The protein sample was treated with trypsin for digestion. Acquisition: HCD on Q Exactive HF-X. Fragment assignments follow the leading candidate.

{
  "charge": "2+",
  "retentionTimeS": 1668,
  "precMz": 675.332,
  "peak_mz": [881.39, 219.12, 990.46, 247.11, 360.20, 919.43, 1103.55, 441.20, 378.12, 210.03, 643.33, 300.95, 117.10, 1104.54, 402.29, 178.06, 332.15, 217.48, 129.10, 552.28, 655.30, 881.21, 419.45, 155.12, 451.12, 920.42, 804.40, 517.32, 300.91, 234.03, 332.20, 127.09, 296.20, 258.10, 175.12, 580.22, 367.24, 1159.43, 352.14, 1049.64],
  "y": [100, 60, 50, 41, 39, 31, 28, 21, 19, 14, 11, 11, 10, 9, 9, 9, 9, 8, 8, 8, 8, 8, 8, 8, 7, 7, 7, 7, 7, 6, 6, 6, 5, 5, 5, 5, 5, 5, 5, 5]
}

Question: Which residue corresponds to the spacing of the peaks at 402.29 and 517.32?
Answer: Spacing 115.03 -> aspartate (D), residue mass 115.03.

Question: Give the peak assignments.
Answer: 175.12 y1 | 219.12 a2 | 247.11 b2 | 296.20 b3-64 | 332.20 a3 | 360.20 b3 | 367.24 b4-64 | 402.29 y3 | 517.32 y4 | 552.28 y10^2+ | 804.40 y7 | 919.43 y8 | 990.46 y9 | 1103.55 y10

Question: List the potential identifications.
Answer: M(ox)VIAN(deam)GDDDKVR - 98%

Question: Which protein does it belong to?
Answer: UDP-N-acetylmuramate--L-alanine ligase (murC, A0A1D2KZZ0, Brochothrix thermosphacta), residues 199 to 210.

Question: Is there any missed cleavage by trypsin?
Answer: The missed-cleavage count is 1, with no cut after K10.

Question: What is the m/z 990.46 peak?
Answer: What appears at m/z 990.46 is y9, namely the last 9 residues (ANGDDDKVR), charge 1+.

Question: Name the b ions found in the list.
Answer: b2 and b3.